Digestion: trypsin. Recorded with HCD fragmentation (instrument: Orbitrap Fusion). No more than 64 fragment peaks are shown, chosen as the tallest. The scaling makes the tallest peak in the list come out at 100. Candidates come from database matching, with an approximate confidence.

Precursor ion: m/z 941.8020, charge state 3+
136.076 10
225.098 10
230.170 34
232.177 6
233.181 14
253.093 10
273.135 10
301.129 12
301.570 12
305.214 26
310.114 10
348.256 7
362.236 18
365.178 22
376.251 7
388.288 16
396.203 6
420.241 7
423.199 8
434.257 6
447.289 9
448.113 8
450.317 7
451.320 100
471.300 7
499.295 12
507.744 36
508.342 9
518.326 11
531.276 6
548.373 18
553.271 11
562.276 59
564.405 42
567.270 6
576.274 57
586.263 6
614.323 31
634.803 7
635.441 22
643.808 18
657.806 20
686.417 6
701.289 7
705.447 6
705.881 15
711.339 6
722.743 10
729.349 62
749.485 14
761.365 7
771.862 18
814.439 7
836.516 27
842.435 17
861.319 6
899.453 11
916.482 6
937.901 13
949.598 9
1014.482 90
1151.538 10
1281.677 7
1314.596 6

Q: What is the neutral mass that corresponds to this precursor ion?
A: Computed: 2822.384 Da. Method: (m/z − 1.00728) × 3.

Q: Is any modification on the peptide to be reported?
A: Yes. On the peptide: a TMTpro tag on the N-terminus, carbamidomethylation on C12 and a TMTpro tag on K20.

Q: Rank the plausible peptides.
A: [+304.2071]-GHDDLGDHYLDC[+57.0215]GDLSNALK[+304.2071]
Confidence in the match: high

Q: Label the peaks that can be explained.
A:
451.32: y(1)
1014.48: b(7)
729.35: b(4)
576.27: b(8)²⁺
564.41: y(2)
507.74: b(7)²⁺
614.32: b(3)
836.52: y(5)
305.21: tag ion
635.44: y(3)
365.18: b(4)²⁺
657.81: b(9)²⁺
771.86: b(11)²⁺
362.24: b(1)
842.44: b(5)
749.49: y(4)
937.90: b(14)²⁺
499.30: b(2)
301.13: internal-HY
899.45: b(6)
225.10: internal-HD-CO
253.09: internal-HD
136.08: immonium Y
273.14: internal-HY-CO
310.11: internal-GDH
1151.54: b(8)
949.60: y(6)
448.11: internal-DC[+57.0215]GD
423.20: internal-LGDH
1281.68: y(9)
814.44: a(5)
471.30: a(2)
711.34: b(4)-H2O
567.27: b(8)-H2O²⁺
1314.60: b(9)

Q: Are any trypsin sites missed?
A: Count: 0.